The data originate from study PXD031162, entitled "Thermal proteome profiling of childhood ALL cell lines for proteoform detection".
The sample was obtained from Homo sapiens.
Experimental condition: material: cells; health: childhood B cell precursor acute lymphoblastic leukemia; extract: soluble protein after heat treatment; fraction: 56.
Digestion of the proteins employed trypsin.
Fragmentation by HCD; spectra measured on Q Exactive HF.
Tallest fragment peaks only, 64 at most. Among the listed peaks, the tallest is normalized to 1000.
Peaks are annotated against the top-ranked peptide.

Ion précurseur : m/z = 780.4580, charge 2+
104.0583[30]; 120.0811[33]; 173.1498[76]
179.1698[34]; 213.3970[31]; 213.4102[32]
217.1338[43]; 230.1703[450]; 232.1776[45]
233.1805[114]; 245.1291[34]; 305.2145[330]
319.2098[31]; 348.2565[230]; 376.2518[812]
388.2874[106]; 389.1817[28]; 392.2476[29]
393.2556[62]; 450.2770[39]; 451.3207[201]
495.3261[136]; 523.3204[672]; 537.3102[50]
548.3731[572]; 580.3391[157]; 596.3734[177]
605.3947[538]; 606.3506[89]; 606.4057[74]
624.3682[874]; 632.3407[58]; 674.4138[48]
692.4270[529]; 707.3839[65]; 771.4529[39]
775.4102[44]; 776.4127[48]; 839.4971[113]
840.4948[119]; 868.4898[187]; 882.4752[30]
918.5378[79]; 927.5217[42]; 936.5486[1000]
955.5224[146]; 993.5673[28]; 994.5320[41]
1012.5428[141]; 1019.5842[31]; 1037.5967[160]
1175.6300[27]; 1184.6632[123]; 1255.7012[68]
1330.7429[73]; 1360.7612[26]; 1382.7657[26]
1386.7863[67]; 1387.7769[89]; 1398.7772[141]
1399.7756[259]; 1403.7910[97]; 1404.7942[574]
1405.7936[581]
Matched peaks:
y1	451.3207
y2	548.3731
y3	605.3947
y4	692.4270
y5	839.4971
y6	936.5486
y7	1037.5967
y8	1184.6632
b1	376.2518
b2	523.3204
b3	624.3682
b5	868.4898
b6	955.5224
b7	1012.5428
y4-H2O	674.4138
y6-H2O	918.5378
y7-H2O	1019.5842
b7-H2O	994.5320
a1	348.2565
a2	495.3261
a3	596.3734
a5	840.4948
a6	927.5217
p-H2O++	771.4529
internal PF-CO	217.1338
internal PF	245.1291
internal PFSG	389.1817
imm(F)	120.0811
whole tag	305.2145
Possible peptides:
#1 (tmtpro)-AFTPFSGPK(tmtpro) (prob. 99%)
Modified residues: a TMTpro tag on the N-terminus and a TMTpro tag on K9
Calculated monoisotopic mass: 1558.9005 Da
Error: +0.6 ppm
From protein: Xaa-Pro dipeptidase (PEPD, P12955)
Taxon: Homo sapiens
Precursor neutral mass: 1558.901 Da
Order not fixed by the main ion series: none